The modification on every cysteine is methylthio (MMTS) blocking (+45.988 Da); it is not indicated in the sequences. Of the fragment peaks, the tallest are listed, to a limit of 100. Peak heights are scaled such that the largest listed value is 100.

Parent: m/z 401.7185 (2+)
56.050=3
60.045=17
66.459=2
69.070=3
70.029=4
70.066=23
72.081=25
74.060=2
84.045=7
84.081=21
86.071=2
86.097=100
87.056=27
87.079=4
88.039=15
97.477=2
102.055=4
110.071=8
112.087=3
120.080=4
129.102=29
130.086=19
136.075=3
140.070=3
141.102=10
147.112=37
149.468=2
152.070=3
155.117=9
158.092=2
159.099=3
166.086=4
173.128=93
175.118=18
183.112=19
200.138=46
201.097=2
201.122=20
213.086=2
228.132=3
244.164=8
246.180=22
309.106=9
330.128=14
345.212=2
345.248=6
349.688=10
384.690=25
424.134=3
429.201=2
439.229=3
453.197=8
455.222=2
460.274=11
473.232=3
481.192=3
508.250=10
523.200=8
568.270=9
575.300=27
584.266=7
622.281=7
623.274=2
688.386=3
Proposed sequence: NLDDVVK
P(correct): 99%
Chemical formula: C34H59N9O13
Error: -1.0 ppm
Bond coverage: 6 of 6
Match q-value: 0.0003
Order not shown by the fragments: none
Assignments: 72.08 imm. V, 84.08 imm. K-NH3, 86.10 imm. L/I, 87.06 a1, 88.04 imm. D, 129.10 y1-H2O, 130.09 y1-NH3, 147.11 y1, 200.14 a2, 228.13 b2, 246.18 y2, 330.13 int(DDV), 345.25 y3, 460.27 y4, 575.30 y5, 688.39 y6

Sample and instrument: Sample: Saccharomyces cerevisiae. The study tests an affinity resin built from a high-affinity ubiquitin-binding domain (OtUBD) for enriching ubiquitylated proteins from budding yeast lysates. One experiment compares OtUBD resin with a control resin under native and denaturing lysis. A second compares OtUBD-enriched ubiquitylomes of wild-type yeast with E3 ligase deletion strains (bre1Δ, pib1Δ) by label-free quantitation. The sample: material: whole cell lysate, affinity pulldown eluate; medium: YPD; time: mid-exponential phase. Digested with trypsin. Acquisition was done on Q Exactive.